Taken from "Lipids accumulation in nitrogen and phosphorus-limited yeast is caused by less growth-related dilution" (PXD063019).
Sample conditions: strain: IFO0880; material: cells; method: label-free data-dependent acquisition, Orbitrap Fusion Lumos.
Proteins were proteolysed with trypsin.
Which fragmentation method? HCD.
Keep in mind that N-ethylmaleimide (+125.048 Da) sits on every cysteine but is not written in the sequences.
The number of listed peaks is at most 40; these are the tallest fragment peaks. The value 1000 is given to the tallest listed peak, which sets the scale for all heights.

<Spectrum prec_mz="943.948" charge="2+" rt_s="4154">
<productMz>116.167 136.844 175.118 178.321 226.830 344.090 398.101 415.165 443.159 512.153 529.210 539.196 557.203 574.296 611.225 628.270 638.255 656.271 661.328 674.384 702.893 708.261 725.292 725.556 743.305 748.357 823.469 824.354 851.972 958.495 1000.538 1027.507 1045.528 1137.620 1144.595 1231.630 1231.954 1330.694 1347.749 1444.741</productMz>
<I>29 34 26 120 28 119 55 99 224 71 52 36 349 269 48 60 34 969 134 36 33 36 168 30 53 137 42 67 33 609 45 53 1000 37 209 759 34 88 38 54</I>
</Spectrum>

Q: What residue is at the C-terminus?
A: Arginine, symbol R.

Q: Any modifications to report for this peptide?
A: Negative.

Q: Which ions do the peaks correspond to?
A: 175.12 y(1) +R | 574.30 y(6) | 661.33 y(7) +S | 748.36 y(8) +S | 958.50 y(10) +PL | 1045.53 y(11) +S | 1144.60 y(12) +V | 1231.63 y(13) +S | 1330.69 y(14) +V | 1444.74 y(15) +N | 344.09 b(2) +CD | 443.16 b(3) +V | 557.20 b(4) +N | 656.27 b(5) +V | 743.31 b(6) +S | 1027.51 y(11)-H2O | 539.20 b(4)-H2O | 638.26 b(5)-H2O | 725.29 b(6)-H2O | 824.35 b(7)-H2O | 415.17 a(3) | 529.21 a(4)

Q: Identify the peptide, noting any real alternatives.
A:
- CDVNVSVSPLSSPGSGTR - almost certain

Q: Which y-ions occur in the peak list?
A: y1, y6, y7, y8, y10, y11, y12, y13, y14 and y15.